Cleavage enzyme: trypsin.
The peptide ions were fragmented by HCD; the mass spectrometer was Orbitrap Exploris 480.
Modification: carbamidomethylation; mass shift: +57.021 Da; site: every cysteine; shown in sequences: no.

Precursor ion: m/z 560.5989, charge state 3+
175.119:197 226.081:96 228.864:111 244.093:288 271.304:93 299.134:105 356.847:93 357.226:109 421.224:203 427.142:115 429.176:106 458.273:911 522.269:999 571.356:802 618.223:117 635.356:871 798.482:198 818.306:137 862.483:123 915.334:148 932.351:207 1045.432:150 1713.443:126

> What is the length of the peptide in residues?
Length: 15 residues.

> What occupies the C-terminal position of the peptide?
Arginine, written R.

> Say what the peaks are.
y1	175.119
y3	421.224
y4	522.269
y5	635.356
y7	862.483
b3	244.093
b6	618.223
b8	818.306
b9	932.351
b10	1045.432
y3-CH4SO	357.226
y4-CH4SO	458.273
y5-CH4SO	571.356
y7-CH4SO	798.482
b3-H2O	226.081
internal NAEN	429.176

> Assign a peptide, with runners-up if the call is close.
AGDMENAENILTVM(ox)R
Confidence: almost certain

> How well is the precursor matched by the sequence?
Calculated m/z 560.5958 implies an error of +5.6 ppm.

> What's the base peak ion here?
The ion y4 accounts for m/z 522.269: the last 4 residues (TVMR), charge 1+.

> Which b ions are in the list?
b3, b6, b8, b9 and b10.